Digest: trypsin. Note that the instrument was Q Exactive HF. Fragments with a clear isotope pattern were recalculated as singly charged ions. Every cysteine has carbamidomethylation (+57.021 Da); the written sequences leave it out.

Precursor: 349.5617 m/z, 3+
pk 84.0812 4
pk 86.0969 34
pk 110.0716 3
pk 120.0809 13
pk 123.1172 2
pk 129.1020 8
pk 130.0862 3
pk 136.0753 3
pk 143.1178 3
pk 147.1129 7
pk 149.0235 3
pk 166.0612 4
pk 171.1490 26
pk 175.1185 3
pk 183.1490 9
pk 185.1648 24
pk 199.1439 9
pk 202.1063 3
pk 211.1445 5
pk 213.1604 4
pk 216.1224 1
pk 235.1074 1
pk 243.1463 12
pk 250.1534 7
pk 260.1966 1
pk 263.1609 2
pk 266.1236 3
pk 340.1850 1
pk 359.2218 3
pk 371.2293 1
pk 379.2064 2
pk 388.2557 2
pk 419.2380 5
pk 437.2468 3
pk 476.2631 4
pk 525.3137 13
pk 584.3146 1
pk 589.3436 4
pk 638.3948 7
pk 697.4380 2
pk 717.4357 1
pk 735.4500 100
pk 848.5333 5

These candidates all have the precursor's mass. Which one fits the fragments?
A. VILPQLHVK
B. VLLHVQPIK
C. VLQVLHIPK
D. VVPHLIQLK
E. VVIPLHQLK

E
The b and y ion matches total 2 for A, 3 for B, 2 for C, 5 for D and 9 for E.

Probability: 99%
Annotated peaks: y(6) = 735.45, immonium L/I = 86.10, a(2) = 171.15, VI-CO internal = 185.16, y(4) = 525.31, b(2) = 199.14, IP-CO internal = 183.15, y(1)-H2O = 129.10, y(1) = 147.11, y(5) = 638.39, y(7) = 848.53, IP internal = 211.14, PLHQL internal = 589.34, immonium K-NH3 = 84.08, VI internal = 213.16, PLHQ internal = 476.26, immonium H = 110.07, HQ internal = 266.12, y(1)-NH3 = 130.09, y(3) = 388.26, y(4)^2+ = 263.16, LHQ internal = 379.21, y(3)-NH3 = 371.23, y(2) = 260.20